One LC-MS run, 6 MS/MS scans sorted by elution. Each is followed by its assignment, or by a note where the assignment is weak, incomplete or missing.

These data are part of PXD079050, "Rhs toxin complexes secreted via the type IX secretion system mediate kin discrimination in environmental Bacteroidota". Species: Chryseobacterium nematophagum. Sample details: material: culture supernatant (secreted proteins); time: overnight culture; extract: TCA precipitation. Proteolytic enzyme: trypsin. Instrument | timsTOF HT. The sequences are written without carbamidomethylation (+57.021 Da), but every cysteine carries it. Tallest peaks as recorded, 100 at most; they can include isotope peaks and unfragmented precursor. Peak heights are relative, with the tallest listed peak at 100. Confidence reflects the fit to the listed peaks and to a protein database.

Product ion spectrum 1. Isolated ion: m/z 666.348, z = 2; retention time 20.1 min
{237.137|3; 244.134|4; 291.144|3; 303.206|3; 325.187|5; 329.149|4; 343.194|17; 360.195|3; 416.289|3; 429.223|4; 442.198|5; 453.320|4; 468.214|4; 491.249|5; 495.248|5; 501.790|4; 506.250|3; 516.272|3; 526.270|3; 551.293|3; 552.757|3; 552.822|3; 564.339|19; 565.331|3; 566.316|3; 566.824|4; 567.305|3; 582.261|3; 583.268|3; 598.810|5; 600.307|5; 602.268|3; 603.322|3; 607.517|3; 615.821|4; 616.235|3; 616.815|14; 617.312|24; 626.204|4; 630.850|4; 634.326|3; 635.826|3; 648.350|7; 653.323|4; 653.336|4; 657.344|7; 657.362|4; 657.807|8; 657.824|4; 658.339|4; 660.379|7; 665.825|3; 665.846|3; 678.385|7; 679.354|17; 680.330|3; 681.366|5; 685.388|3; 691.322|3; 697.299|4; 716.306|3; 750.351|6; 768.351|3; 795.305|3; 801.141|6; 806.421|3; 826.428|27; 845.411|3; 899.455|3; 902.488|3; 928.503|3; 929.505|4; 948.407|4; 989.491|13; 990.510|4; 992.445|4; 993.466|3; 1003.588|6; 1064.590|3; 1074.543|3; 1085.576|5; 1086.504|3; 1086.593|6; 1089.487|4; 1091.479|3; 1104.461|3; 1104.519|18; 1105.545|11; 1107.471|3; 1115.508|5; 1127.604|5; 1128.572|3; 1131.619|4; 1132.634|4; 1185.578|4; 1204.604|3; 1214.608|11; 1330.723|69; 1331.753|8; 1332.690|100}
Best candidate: VKDYFN[Deamidated]TSTKK
How sure: 99%
PTMs: deamidation on N6; Share of listed intensity explained: 26%; Protein match: 1-phosphatidylinositol phosphodiesterase (D1632_04085, A0A3M7LGE2); Species: Chryseobacterium nematophagum; Neutral mass: 1330.681 Da; Order not fixed by the main ion series: T7-K10
Peak annotations:
325.187: b3-H2O
343.194: b3
495.248: y8²⁺
506.250: b4
552.757: y9²⁺
564.339: y5
616.815: y10²⁺
653.323: b5
657.344: p-H2O²⁺
657.824: p-NH3²⁺
679.354: y6
750.351: b6-H2O
768.351: b6
826.428: y7
989.491: y8
1086.504: y9-H2O
1104.519: y9
1185.578: b10
1214.608: y10-H2O

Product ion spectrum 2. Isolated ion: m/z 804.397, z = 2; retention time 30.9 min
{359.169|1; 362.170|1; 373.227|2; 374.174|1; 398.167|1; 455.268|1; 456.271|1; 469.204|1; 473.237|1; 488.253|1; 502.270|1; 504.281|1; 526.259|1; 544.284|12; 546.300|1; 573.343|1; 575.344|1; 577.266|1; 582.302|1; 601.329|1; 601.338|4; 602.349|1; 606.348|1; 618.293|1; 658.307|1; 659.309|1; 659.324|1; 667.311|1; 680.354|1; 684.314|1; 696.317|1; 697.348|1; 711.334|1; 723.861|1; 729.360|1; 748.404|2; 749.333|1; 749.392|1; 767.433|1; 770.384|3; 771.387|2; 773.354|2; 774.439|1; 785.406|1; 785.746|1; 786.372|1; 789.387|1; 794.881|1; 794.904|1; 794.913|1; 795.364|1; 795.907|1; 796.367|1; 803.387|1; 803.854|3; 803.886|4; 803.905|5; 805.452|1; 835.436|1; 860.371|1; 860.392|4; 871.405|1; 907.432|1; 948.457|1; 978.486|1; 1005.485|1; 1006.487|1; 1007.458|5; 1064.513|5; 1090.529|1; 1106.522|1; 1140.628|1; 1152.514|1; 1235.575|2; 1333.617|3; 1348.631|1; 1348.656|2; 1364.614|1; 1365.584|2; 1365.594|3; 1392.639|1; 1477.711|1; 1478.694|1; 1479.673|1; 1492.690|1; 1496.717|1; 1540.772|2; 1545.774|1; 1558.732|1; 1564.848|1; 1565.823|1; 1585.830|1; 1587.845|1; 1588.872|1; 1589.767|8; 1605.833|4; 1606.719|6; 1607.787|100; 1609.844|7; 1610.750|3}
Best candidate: KMIEVFSNDPANSR
How sure: 99%
PTMs: none; Share of listed intensity explained: 59%; Neutral mass: 1606.779 Da; Order not fixed by the main ion series: N8-D9, P10-R14
Peak annotations:
359.169: y3-NH3
373.227: b3
374.174: int MIE
398.167: int NDPA
502.270: b4
544.284: y5
573.343: a5
601.338: b5
618.293: y11²⁺
748.404: b6
773.354: y7
835.436: b7
860.392: y8
1007.458: y9
1064.513: b9
1106.522: y10
1235.575: y11
1348.656: y12
1479.673: y13
1607.787: p

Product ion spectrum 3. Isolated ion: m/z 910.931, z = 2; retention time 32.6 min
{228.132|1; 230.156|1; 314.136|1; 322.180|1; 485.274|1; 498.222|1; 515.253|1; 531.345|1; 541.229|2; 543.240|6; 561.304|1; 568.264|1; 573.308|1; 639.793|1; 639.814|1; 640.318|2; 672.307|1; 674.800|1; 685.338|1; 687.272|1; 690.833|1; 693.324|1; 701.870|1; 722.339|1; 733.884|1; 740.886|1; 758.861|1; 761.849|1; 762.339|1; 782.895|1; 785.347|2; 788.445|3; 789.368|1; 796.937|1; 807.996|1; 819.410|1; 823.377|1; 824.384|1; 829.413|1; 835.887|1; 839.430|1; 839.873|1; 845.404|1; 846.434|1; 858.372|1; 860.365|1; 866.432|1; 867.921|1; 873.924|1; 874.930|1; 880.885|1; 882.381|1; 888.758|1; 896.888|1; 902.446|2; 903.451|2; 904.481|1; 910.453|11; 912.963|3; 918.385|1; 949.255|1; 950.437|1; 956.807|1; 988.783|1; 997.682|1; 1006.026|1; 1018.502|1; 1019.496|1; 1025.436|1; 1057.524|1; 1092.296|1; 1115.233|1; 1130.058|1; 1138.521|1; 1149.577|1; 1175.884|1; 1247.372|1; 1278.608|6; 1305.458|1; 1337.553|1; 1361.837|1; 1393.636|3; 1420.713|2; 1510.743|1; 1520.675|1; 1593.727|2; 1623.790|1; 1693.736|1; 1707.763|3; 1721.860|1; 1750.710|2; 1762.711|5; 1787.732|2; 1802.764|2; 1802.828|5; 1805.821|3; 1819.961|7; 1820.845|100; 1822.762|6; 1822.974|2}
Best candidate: INAEDPYNDFR[Deamidated]PSPGK
How sure: 40%
Runners-up: INAEDPYN[Deamidated]DFRPSPGK (confidence 40%)
Neutral mass: 1819.847 Da
Peak annotations under the best match:
228.132: b2
485.274: y5
543.240: b5
639.814: y11²⁺
761.849: y13²⁺
785.347: b7-H2O
1018.502: y9
1278.608: y11
1393.636: y12
1520.675: b13
1593.727: y14
1707.763: y15
1820.845: p

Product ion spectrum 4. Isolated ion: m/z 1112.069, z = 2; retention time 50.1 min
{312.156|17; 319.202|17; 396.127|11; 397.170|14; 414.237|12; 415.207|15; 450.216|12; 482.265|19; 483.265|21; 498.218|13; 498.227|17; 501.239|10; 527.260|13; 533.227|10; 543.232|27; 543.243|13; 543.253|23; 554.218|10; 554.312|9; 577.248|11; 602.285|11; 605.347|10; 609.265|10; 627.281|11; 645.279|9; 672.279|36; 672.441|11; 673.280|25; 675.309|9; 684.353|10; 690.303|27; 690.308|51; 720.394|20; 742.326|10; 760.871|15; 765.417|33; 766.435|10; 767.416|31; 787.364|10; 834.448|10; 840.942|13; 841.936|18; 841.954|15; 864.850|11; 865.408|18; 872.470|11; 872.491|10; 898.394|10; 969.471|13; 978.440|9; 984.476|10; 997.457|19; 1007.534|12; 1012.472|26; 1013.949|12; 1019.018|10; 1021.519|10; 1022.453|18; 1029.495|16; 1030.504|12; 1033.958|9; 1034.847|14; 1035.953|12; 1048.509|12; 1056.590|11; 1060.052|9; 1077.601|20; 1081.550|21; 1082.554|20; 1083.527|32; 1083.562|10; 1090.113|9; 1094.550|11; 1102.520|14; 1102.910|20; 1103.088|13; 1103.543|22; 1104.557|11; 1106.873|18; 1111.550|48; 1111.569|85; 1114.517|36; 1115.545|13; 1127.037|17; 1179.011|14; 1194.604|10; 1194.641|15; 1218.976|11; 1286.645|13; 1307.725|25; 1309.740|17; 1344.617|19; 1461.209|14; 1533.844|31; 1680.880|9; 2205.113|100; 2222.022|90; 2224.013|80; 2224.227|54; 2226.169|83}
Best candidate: LGNQ[Deamidated]EFPEILNTTPSVYATK
How sure: 60%
Runners-up: LGN[Deamidated]QEFPEILNTTPSVYATK (confidence 25%)
Neutral mass: 2222.123 Da
Peak annotations under the best match:
319.202: y3
397.170: b4-NH3
482.265: y4
543.243: b5
690.308: b6
765.417: y7
767.416: y14²⁺
787.364: b7
840.942: y15²⁺
898.394: b8-H2O
1012.472: b9-NH3
1029.495: b9
1030.504: b9 M+1
1081.550: y10
1082.554: y10 M+1
1083.562: y10 M+2
1103.543: p-NH3²⁺
1194.641: y11
1307.725: y12
1533.844: y14
1680.880: y15

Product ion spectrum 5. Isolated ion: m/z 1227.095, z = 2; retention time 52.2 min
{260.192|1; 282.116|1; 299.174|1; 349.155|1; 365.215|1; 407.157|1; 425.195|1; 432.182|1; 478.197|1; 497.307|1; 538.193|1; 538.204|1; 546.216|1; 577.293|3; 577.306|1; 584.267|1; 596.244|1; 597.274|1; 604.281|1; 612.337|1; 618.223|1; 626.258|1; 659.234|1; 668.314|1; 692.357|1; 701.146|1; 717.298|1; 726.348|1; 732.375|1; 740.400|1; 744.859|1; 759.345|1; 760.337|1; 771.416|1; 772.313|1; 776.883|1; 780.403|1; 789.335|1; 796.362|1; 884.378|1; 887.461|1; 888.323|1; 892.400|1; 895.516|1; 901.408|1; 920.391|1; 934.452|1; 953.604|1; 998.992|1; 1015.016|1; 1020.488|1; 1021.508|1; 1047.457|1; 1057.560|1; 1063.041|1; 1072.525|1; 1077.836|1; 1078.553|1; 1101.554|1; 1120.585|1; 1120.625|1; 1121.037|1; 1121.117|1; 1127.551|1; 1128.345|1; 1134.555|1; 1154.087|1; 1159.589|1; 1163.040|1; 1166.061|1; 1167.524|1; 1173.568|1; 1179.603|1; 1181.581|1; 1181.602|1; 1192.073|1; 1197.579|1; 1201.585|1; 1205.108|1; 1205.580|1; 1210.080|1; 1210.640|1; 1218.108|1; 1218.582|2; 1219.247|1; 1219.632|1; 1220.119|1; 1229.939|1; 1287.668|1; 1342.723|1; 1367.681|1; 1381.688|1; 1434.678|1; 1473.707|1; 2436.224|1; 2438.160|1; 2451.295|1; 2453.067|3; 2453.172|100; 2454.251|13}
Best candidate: AENYFYLGNTFLKQGEPDFAK picked at isotope +1
How sure: 40%
Runners-up: AENYFYLGNTFLKQ[Deamidated]GEPDFAK (confidence 5%); AEN[Deamidated]YFYLGNTFLKQGEPDFAK (confidence 5%)
Neutral mass: 2452.175 Da (M+1 peak)
Peak annotations under the best match:
365.215: y3
478.197: b4
577.293: y5
884.378: b7-NH3
901.408: b7

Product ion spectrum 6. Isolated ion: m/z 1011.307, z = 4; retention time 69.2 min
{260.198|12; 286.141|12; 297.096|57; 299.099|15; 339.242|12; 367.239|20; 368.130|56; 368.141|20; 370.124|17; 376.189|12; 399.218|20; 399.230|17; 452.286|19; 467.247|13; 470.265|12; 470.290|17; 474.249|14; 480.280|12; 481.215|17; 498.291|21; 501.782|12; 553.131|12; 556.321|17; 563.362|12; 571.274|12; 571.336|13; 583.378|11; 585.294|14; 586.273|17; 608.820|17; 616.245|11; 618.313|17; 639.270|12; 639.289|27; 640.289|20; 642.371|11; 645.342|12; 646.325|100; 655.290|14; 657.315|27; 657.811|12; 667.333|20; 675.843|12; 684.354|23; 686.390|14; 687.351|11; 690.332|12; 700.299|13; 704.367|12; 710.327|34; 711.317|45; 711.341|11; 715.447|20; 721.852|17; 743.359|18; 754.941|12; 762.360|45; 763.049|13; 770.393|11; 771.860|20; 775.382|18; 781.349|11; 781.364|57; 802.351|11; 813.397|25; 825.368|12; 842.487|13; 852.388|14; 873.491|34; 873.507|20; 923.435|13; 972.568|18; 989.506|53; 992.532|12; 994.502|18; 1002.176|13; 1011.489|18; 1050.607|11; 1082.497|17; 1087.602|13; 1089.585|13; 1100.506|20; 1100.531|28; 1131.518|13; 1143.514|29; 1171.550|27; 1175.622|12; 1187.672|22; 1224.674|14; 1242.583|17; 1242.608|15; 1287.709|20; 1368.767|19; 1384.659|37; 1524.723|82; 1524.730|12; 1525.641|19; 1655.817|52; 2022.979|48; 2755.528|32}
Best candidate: QASPYVPFVNIAPIVGGTN[Deamidated]GISPIFLTTVDVTGGIGIDLK
How sure: 45%
Runners-up: QASPYVPFVNIAPIVGGTNGISPIFLTTVDVTGGIGIDLK picked at isotope +1 (confidence 25%)
Neutral mass: 4041.199 Da
Peak annotations under the best match:
260.198: y2
470.290: y4-H2O
646.325: b6
715.447: y7
743.359: b7
873.507: y9
972.568: y10
989.506: b9
1087.602: y11
1287.709: y13
2755.528: y28